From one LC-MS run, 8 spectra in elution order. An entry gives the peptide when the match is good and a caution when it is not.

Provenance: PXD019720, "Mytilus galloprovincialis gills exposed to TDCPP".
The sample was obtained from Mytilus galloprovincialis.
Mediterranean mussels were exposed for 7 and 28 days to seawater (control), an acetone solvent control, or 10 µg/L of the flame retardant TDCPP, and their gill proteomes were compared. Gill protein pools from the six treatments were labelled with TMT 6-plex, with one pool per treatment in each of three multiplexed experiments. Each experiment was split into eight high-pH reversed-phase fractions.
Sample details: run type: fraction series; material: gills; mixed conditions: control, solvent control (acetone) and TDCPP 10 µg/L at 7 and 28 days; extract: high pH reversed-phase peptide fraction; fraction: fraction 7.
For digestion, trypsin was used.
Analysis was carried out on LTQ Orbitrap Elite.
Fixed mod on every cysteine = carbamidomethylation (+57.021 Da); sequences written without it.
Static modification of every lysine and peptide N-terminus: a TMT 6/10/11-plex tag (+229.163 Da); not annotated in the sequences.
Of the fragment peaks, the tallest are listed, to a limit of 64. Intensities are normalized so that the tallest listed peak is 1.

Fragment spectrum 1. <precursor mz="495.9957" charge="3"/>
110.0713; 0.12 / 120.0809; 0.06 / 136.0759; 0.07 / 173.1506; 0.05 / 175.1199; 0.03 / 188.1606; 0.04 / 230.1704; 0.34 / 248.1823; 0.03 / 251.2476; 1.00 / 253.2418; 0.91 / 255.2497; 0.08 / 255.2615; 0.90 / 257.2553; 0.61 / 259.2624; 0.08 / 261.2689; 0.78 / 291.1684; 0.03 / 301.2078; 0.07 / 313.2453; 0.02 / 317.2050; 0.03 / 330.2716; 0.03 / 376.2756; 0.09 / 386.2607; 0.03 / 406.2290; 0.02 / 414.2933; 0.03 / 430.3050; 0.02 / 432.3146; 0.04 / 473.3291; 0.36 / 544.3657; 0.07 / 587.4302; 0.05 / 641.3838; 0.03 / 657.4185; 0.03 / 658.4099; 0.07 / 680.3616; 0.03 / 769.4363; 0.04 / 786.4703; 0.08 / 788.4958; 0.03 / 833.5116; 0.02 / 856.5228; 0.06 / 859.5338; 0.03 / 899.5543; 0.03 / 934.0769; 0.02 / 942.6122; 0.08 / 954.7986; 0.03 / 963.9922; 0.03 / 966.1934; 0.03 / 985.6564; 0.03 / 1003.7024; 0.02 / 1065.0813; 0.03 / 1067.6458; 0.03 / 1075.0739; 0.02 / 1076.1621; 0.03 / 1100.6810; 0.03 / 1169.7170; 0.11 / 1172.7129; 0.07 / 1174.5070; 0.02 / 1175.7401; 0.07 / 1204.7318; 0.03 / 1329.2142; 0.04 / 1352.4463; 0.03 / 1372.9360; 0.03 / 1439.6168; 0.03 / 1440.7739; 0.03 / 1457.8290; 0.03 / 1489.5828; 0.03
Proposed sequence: KIQNAPK [highly likely]
Residues whose order the peaks leave open: none
Peak labels: 230.1704 -> intact tag; 376.2756 -> y1; 473.3291 -> y2; 544.3657 -> y3; 587.4302 -> b1; 641.3838 -> y4-NH3; 658.4099 -> y4; 769.4363 -> y5-NH3; 786.4703 -> y5; 899.5543 -> y6; 942.6122 -> b4

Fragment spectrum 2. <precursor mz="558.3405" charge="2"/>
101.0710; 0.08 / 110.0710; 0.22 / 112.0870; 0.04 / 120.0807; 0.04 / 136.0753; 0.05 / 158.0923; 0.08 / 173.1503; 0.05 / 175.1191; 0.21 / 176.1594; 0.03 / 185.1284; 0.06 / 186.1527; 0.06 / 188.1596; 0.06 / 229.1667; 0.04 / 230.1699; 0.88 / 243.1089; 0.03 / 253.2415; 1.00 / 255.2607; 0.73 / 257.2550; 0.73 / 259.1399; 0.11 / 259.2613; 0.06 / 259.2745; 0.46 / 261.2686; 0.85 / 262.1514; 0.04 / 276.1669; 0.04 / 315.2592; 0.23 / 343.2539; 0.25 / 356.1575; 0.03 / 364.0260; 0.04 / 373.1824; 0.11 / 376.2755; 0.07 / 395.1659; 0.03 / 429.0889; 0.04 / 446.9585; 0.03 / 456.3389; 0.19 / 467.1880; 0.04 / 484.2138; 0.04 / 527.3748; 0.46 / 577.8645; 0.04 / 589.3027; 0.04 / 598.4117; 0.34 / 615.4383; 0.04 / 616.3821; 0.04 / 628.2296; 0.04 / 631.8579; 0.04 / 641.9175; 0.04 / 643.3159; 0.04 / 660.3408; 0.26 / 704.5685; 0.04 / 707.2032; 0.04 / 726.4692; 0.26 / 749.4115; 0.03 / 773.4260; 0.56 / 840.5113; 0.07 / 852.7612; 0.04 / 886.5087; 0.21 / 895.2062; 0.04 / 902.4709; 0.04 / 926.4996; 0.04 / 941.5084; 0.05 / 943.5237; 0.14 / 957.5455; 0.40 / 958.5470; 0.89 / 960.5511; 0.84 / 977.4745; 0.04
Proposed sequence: IIAAQNTR [almost certain]
Residues whose order the peaks leave open: none
Peak labels: 101.0710 -> imm(Q); 112.0870 -> imm(R-NH3); 158.0923 -> y1-NH3; 175.1191 -> y1; 230.1699 -> intact tag; 259.1399 -> y2-NH3; 276.1669 -> y2; 315.2592 -> a1; 343.2539 -> b1; 373.1824 -> y3-NH3; 456.3389 -> b2; 527.3748 -> b3; 589.3027 -> y5; 598.4117 -> b4; 643.3159 -> y6-NH3; 660.3408 -> y6; 726.4692 -> b5; 773.4260 -> y7; 840.5113 -> b6

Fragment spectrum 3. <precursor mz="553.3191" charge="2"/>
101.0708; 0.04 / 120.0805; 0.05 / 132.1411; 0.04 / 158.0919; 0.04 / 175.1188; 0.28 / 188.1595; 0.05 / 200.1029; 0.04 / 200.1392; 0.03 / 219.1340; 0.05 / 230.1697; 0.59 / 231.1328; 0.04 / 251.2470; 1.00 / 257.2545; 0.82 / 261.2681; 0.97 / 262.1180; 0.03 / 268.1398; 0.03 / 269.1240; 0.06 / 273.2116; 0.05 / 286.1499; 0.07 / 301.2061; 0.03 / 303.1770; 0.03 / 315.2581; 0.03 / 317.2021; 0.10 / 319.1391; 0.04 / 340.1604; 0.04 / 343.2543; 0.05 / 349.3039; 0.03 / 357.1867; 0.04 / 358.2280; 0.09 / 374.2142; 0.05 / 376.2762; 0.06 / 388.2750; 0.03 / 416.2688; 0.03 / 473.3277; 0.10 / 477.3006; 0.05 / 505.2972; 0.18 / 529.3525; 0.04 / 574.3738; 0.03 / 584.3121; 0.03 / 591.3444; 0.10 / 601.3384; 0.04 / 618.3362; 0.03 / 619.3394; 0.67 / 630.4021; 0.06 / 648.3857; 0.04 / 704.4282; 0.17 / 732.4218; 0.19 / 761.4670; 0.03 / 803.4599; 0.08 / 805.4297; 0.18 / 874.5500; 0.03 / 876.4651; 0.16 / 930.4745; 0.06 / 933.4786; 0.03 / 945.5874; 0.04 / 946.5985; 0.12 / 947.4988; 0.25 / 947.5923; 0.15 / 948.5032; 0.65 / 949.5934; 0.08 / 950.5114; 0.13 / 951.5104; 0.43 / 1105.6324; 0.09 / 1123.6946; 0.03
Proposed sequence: AGFNIAQR [almost certain]
Residues whose order the peaks leave open: none
Peak labels: 101.0708 -> imm(Q); 120.0805 -> imm(F); 158.0919 -> y1-NH3; 175.1188 -> y1; 230.1697 -> intact tag; 273.2116 -> a1; 286.1499 -> y2-NH3; 301.2061 -> b1; 303.1770 -> y2; 319.1391 -> int GFN; 357.1867 -> y3-NH3; 358.2280 -> b2; 374.2142 -> y3; 477.3006 -> a3; 505.2972 -> b3; 584.3121 -> y5-NH3; 591.3444 -> a4; 601.3384 -> y5; 619.3394 -> b4; 704.4282 -> a5; 732.4218 -> b5; 803.4599 -> b6; 805.4297 -> y7; 1105.6324 -> precursor

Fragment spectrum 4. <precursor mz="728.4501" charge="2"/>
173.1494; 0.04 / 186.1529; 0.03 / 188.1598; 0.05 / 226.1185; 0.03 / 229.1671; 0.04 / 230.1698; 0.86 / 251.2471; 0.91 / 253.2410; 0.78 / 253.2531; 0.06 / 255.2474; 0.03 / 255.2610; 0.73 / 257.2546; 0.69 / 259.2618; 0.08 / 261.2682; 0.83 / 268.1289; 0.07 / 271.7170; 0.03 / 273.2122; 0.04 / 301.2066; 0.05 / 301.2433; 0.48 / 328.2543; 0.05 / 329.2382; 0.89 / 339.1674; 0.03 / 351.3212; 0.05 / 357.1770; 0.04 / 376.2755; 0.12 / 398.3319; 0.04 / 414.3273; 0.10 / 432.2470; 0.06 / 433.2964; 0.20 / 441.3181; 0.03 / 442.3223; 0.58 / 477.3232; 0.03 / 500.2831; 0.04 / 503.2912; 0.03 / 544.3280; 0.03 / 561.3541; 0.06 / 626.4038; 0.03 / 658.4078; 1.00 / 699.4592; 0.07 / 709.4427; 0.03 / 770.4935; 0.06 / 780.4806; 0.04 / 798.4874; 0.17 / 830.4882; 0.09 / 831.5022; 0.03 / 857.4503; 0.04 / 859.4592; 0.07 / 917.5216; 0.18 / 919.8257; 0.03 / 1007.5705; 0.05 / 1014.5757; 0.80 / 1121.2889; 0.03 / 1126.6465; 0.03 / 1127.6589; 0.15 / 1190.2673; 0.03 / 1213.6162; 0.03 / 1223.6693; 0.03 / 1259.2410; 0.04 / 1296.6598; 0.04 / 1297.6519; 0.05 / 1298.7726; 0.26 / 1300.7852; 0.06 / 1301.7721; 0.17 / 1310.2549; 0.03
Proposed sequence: VLPSTAPQGK [almost certain]
Residues whose order the peaks leave open: T5-A6
Peak labels: 226.1185 -> int PQ; 230.1698 -> intact tag; 301.2433 -> a1; 329.2382 -> b1; 357.1770 -> int PSTA; 376.2755 -> y1; 414.3273 -> a2; 433.2964 -> y2; 442.3223 -> b2; 544.3280 -> y3-NH3; 561.3541 -> y3; 626.4038 -> b4; 658.4078 -> y4; 709.4427 -> b5-H2O; 770.4935 -> a6; 780.4806 -> b6-H2O; 798.4874 -> b6; 830.4882 -> y6; 917.5216 -> y7; 1014.5757 -> y8; 1127.6589 -> y9

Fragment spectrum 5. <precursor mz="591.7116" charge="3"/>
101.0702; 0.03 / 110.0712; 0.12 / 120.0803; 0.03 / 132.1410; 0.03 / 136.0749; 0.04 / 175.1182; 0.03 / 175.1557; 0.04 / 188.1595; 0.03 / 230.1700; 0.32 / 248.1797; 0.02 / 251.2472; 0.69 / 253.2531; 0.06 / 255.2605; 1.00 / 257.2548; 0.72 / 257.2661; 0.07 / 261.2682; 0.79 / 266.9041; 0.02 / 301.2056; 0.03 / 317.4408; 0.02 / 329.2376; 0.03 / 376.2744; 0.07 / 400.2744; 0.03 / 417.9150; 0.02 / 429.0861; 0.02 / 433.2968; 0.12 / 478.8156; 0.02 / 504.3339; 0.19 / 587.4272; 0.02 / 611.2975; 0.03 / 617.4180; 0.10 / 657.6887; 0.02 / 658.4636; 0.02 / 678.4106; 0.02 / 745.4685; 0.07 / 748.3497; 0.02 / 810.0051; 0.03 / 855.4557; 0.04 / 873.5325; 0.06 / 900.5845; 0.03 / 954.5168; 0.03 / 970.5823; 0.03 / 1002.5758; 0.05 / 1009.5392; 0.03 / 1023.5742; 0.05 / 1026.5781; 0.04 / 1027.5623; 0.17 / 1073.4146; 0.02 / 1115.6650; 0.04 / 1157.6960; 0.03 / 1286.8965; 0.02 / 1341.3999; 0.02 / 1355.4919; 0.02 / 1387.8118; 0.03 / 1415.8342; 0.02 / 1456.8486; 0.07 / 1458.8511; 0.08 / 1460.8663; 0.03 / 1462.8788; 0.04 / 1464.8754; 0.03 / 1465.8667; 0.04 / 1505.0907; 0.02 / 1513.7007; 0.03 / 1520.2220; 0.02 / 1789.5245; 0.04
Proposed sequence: AKLEQQLAGK [highly likely]
Residues whose order the peaks leave open: none
Peak labels: 101.0702 -> imm(Q); 230.1700 -> intact tag; 301.2056 -> b1; 376.2744 -> y1; 433.2968 -> y2; 504.3339 -> y3; 617.4180 -> y4; 658.4636 -> b2; 745.4685 -> y5; 873.5325 -> y6; 900.5845 -> b4; 1002.5758 -> y7; 1115.6650 -> y8

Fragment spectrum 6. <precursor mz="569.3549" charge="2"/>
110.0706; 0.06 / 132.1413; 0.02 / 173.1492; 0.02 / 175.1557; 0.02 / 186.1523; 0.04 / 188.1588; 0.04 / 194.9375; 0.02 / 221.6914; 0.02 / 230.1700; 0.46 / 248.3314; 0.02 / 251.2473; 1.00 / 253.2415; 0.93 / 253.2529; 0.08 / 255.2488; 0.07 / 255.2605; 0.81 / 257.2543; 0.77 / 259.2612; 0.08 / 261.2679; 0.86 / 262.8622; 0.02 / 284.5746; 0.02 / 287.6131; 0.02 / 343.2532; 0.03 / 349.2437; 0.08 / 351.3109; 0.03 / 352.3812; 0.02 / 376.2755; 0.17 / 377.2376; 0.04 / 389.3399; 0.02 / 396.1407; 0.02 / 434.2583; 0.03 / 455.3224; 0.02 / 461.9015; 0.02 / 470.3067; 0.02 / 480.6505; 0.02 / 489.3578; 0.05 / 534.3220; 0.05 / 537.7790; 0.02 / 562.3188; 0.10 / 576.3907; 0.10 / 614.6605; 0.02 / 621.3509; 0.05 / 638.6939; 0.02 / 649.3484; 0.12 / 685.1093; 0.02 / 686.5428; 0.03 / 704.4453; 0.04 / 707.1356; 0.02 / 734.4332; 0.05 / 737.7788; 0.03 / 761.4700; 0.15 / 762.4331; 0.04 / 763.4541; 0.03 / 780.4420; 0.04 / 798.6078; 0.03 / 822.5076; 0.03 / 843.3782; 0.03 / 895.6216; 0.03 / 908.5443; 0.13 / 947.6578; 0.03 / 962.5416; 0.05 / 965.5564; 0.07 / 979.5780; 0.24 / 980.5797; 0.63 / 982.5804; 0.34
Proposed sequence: FGGASIK [about even]; GFGASIK [less likely]
These differ by one swap of neighbours.
Peak labels, assuming the first: 230.1700 -> intact tag; 349.2437 -> a1; 376.2755 -> y1; 377.2376 -> b1; 434.2583 -> b2; 489.3578 -> y2; 534.3220 -> a4; 562.3188 -> b4; 576.3907 -> y3; 621.3509 -> a5; 649.3484 -> b5; 704.4453 -> y5; 734.4332 -> a6; 761.4700 -> y6; 762.4331 -> b6

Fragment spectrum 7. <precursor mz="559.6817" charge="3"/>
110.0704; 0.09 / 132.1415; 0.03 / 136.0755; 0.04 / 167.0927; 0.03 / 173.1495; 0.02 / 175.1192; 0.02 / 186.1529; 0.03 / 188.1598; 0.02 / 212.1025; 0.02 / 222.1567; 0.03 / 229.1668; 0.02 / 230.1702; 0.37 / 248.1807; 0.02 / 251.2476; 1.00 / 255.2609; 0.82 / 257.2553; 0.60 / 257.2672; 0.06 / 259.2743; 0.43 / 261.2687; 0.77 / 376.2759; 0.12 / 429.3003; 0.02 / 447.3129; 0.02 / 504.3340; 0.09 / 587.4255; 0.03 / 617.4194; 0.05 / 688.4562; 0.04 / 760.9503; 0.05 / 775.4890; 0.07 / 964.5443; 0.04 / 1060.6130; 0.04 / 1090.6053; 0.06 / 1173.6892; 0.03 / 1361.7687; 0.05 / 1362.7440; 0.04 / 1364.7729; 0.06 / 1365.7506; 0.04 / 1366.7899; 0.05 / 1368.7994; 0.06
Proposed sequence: KWESALQK [highly likely]
Residues whose order the peaks leave open: W2-E3
Peak labels: 230.1702 -> intact tag; 376.2759 -> y1; 504.3340 -> y2; 587.4255 -> b1; 617.4194 -> y3; 688.4562 -> y4; 775.4890 -> y5; 1060.6130 -> b5; 1090.6053 -> y7; 1173.6892 -> b6

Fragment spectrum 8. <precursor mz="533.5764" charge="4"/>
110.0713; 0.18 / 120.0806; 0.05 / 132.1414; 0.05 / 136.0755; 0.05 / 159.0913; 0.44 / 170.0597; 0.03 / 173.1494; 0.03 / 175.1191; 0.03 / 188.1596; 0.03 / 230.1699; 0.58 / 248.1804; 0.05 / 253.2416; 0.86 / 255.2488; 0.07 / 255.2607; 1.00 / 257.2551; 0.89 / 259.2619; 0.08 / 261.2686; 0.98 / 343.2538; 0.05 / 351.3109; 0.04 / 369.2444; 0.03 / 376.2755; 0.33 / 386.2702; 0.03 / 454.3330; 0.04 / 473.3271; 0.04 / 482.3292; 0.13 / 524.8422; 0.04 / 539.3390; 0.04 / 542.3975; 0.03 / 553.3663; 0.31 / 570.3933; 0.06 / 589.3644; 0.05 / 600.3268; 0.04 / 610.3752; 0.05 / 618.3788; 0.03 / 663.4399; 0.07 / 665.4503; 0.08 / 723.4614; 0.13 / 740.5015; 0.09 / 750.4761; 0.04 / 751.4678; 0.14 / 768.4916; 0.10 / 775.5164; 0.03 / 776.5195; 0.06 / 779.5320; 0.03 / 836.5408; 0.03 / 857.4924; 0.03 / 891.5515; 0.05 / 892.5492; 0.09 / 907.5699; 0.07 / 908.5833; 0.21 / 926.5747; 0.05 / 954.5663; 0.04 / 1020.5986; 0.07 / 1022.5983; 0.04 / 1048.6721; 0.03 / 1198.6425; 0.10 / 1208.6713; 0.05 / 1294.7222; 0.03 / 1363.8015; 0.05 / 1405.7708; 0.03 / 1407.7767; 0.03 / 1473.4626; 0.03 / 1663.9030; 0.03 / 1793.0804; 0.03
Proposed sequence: RLAPTWEDLSKK [almost certain]
Residues whose order the peaks leave open: L2-A3, P4-T5, L9-K11
Peak labels: 159.0913 -> imm(W); 230.1699 -> intact tag; 376.2755 -> y1; 386.2702 -> b1; 482.3292 -> b2-NH3; 524.8422 -> y5²⁺; 542.3975 -> a3; 553.3663 -> b3-NH3; 570.3933 -> b3; 589.3644 -> y6²⁺; 740.5015 -> a5; 750.4761 -> b5-H2O; 751.4678 -> b5-NH3; 768.4916 -> b5; 926.5747 -> a6; 954.5663 -> b6; 1048.6721 -> y5; 1198.6425 -> b8; 1363.8015 -> y7